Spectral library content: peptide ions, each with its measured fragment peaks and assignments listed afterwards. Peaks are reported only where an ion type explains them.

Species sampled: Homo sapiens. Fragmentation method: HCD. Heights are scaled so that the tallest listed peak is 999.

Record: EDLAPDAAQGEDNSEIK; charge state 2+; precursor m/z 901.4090
129.102 74 y1-H2O
147.113 54 y1
185.092 37 internal PD-CO
213.087 97 internal PD
217.081 34 a2
227.066 85 b2-H2O
245.076 418 b2
260.197 96 y2
284.124 208 internal APD
300.154 19 internal DLA
330.166 50 a3
340.150 272 b3-H2O
355.161 124 internal APDA
358.160 523 b3
401.201 54 a4
411.185 62 b4-H2O
429.198 121 b4
476.267 28 y4
483.220 88 internal PDAAQ
590.315 102 y5
678.307 51 y13-H2O^2
678.802 87 y13-NH3^2
687.312 671 y13^2
705.335 84 y6
722.829 110 y14^2
783.354 31 b8
834.385 46 y7
891.403 344 y8
1001.452 20 y9-H2O
1002.442 121 y9-NH3
1019.461 156 y9
1090.501 266 y10
1161.535 149 y11
1276.566 95 y12
1355.598 36 y13-H2O
1356.600 78 y13-NH3
1373.617 999 y13
Confidence: confident

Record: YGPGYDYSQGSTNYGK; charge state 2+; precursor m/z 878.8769
129.102 265 y1-H2O
130.086 159 y1-NH3
136.076 385 Y immonium
147.113 279 y1
204.134 446 y2
212.103 144 internal GPG
318.145 222 b3
347.171 332 a4
367.198 328 y3
375.164 264 b4
433.172 546 internal PGYD
481.244 256 y4
582.286 176 y5
669.315 195 y6
683.271 82 y12-NH3^2
726.345 569 y7
760.318 168 y14-NH3^2
768.834 999 y14^2
797.339 240 y15^2
837.378 183 y8-NH3
854.396 228 y8
870.373 156 p-NH3^2
941.435 640 y9
1104.496 527 y10
1219.521 700 y11
1422.606 480 y13-NH3
1439.610 300 y13
1536.675 104 y14
Confidence: confident

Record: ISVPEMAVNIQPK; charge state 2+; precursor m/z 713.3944
129.103 203 y1-H2O
130.087 64 y1-NH3
147.114 142 y1
173.130 146 a2
183.114 312 b2-H2O
197.128 28 internal VP
199.109 688 internal PE-CO
200.140 78 internal NI-CO
201.124 302 b2
214.120 72 internal VN
226.156 194 y2-H2O
227.104 999 internal PE
228.135 64 internal NI
244.167 715 y2
282.183 304 b3-H2O
285.157 103 internal AVN
327.204 51 internal VNI
354.216 202 y3-H2O
355.199 266 y3-NH3
356.194 113 internal NIQ
358.145 380 internal PEM
372.224 114 y3
398.242 80 internal AVNI
416.197 31 internal MAVN
429.182 233 internal PEMA
455.265 30 internal VNIQ
485.311 125 y4
528.251 148 internal PEMAV
554.796 56 y10-H2O^2
563.802 433 y10^2
582.328 57 y5-NH3
599.354 418 y5
613.339 29 y11^2
642.293 174 internal PEMAVN
698.423 454 y6
769.461 443 y7
900.500 919 y8
1011.535 58 y9-H2O
1029.547 475 y9
1109.577 58 y10-NH3
1126.597 805 y10
Confidence: confident

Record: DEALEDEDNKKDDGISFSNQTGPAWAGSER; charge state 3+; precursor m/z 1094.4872
245.077 585 b2
316.114 930 b3
358.162 68 internal LED
429.198 285 b4
448.215 290 y4
519.252 420 y5
558.241 137 b5
673.268 76 b6
705.331 333 y6
759.315 102 b13^2
873.421 609 y8
930.442 999 y9
961.417 68 b17^2
1013.134 74 y28^3
1031.491 878 y10
1088.478 120 p-H2O^3
1088.817 406 p-NH3^3
1125.998 89 b20^2
1126.495 149 b20^2+i
1142.526 91 y11-NH3
1159.545 257 y11
1176.513 82 b21^2
1183.070 97 y22^2
1240.572 74 y23^2
1273.582 322 y12
1287.562 75 b11
1305.099 97 y24^2
1343.606 72 y13-NH3
1354.091 88 y25-NH3^2
1360.623 397 y13
1418.629 111 y26-NH3^2
1427.135 189 y26^2
1507.689 211 y14
1517.617 112 b13
1594.725 323 y15
1687.732 114 b15
1764.817 103 y17
Confidence: confident

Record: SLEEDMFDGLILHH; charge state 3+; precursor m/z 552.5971
120.081 211 F immonium
156.077 196 y1
173.128 999 a2
201.123 229 b2
219.080 53 internal DM-CO
227.066 13 internal ED-H2O
231.098 56 internal EE-CO
241.082 94 internal EE-H2O
243.133 23 internal LE
245.077 59 internal ED
247.075 45 internal DM
251.150 70 internal LH
259.092 36 internal EE
263.102 31 internal FD
275.125 209 y2-H2O
286.140 22 internal DGL
293.135 147 y2
320.123 11 internal FDG
330.165 27 b3
356.109 198 internal EED-H2O
358.109 12 internal EDM-H2O
364.233 77 internal ILH
374.119 107 internal EED
376.117 25 internal EDM
388.208 21 y3-H2O
394.143 12 internal DMF
399.222 26 internal DGLI
406.219 179 y3
476.258 34 y8^2
505.162 22 internal EEDM
519.305 179 y4
574.234 28 b5
632.387 38 y5
654.806 19 y11-H2O^2
689.409 179 y6
719.324 12 y12-H2O^2
719.824 20 y12-H2O^2+i
728.337 11 y12^2
786.425 21 y7-H2O
804.436 201 y7
933.492 20 y8-H2O
951.506 153 y8
1082.546 31 y9
1197.561 37 y10
Confidence: confident